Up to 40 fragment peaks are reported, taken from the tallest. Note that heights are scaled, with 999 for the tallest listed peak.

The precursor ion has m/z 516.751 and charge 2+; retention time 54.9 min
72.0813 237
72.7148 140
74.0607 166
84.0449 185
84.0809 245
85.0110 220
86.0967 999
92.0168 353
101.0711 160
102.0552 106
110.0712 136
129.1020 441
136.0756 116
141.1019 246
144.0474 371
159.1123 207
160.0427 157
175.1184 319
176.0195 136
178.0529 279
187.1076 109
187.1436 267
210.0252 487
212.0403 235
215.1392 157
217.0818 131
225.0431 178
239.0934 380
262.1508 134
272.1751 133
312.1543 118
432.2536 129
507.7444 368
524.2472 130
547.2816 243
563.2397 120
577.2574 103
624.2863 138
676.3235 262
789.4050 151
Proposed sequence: QDIEDAVSR - 99%
Modified residues: none
Elemental formula: C41H69N13O18
Calculated monoisotopic mass: 1031.4884 Da
Matched intensity: 36%
Cleavages seen: 6 of 8
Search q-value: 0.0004
Protein match: RNA helicase aquarius (salsa, Q7KSN8)
Organism: Drosophila melanogaster
Measured neutral mass: 1031.487 Da
Annotation:
72.0813 → imm V
84.0449 → imm E-H2O
86.0967 → imm L/I
101.0711 → a(1)
102.0552 → imm E
175.1184 → y(1)
262.1508 → y(2)
432.2536 → y(4)
507.7444 → parent-H2O 2+
547.2816 → y(5)
676.3235 → y(6)
789.4050 → y(7)

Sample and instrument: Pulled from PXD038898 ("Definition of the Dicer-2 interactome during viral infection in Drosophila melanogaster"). The sample material stems from Drosophila melanogaster. Sample details: material: whole adult flies; extract: anti-GFP immunoprecipitate. Protein digestion was performed with trypsin. The mass spectrometer was Q Exactive.